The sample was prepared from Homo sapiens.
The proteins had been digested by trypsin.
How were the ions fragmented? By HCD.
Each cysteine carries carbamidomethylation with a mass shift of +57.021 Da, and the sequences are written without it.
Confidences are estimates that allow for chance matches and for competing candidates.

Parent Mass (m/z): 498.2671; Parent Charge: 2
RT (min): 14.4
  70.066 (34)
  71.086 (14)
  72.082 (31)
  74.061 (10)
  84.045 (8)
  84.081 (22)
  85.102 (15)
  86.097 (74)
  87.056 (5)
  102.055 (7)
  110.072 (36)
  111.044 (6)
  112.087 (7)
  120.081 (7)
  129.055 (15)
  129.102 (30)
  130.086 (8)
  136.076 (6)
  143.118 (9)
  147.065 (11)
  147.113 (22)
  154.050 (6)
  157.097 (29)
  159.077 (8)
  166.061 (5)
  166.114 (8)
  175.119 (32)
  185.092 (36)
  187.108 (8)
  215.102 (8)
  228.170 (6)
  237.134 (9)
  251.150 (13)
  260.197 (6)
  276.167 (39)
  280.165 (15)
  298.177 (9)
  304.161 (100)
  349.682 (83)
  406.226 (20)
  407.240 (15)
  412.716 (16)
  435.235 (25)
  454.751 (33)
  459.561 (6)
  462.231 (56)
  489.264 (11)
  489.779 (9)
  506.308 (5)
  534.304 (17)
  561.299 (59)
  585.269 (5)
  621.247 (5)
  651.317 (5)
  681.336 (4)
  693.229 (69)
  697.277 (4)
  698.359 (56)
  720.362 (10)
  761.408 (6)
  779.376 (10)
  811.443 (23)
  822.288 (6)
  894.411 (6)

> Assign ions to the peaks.
349.682 y6²⁺; 86.097 immonium L/I; 561.299 y5; 462.231 y4; 698.359 y6; 276.167 y2; 110.072 immonium H; 185.092 b2; 70.066 immonium P; 454.751 y8²⁺; 175.119 y1; 72.082 immonium V; 157.097 a2; 435.235 b4; 811.443 y7; 406.226 y7²⁺; 534.304 b5; 407.240 a4; 280.165 b3-H2O; 251.150 internal LH; 489.264 parent-H2O²⁺; 74.061 immonium T; 720.362 b7; 237.134 internal HV; 298.177 b3; 84.045 immonium E-H2O; 102.055 immonium E; 112.087 immonium R-NH3; 506.308 a5; 681.336 y6-NH3

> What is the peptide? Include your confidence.
1. SPLHVGETR (0.99)

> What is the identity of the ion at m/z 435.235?
m/z 435.235 is assigned as b4, that is, the first 4 residues (SPLH), charge 1+.

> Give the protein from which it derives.
Transcription intermediary factor 1-alpha (TRIM24, O15164), residues 811 to 819.